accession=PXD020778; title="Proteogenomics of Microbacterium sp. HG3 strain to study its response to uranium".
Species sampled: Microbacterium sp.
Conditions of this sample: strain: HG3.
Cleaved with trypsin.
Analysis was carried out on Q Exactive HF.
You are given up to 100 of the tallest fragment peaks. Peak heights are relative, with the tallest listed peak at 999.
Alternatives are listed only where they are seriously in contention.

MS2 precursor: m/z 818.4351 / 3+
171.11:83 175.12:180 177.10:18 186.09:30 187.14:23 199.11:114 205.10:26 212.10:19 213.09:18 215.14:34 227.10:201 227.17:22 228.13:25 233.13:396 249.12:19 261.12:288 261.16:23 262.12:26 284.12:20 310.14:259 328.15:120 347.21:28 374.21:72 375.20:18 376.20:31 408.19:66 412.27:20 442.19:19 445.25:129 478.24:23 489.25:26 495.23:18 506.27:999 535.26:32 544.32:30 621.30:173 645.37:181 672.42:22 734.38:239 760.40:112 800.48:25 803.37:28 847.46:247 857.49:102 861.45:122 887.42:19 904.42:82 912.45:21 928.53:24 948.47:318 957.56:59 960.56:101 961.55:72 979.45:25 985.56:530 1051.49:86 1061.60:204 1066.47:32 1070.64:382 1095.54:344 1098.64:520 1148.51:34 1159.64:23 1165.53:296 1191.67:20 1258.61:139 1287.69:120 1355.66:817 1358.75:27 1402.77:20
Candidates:
1. GRVVIFGAGAGLPYFSTDTVAAQR [0.99]
Chemical formula: C111H173N31O32; Theoretical neutral mass: 2452.2863 Da; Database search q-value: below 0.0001; Neutral mass: 2452.283 Da
Peak annotations: 171.11 (internal GL) | 175.12 (y1+) | 177.10 (internal FG-CO) | 186.09 (internal GAG) | 205.10 (internal FG) | 233.13 (internal PY-CO) | 261.12 (internal PY) | 374.21 (y3+) | 408.19 (internal PYF) | 412.27 (b4+) | 445.25 (y4+) | 495.23 (internal PYFS) | 544.32 (y5+) | 621.30 (y11-NH3++) | 645.37 (y6+) | 672.42 (b6+) | 760.40 (y7+) | 800.48 (b8+) | 847.46 (b17++) | 857.49 (b9+) | 861.45 (y8+) | 928.53 (b10+) | 948.47 (y9+) | 957.56 (a11+) | 985.56 (b11+) | 1070.64 (a12+) | 1095.54 (y10+) | 1098.64 (b12+) | 1258.61 (y11+) | 1355.66 (y12+) | 1358.75 (b14+)
Apparently also in the isolation window: VSGPHGPGNTFNPETLLLDPYAR, charge 3, m/z 818.08; its peaks: 478.24 (b5+) | 506.27 (y4+) | 535.26 (b6+) | 734.38 (y6+) | 803.37 (b9+) | 904.42 (b10+) | 1051.49 (b11+) | 1061.60 (y9+) | 1165.53 (b12+) | 1287.69 (y11+)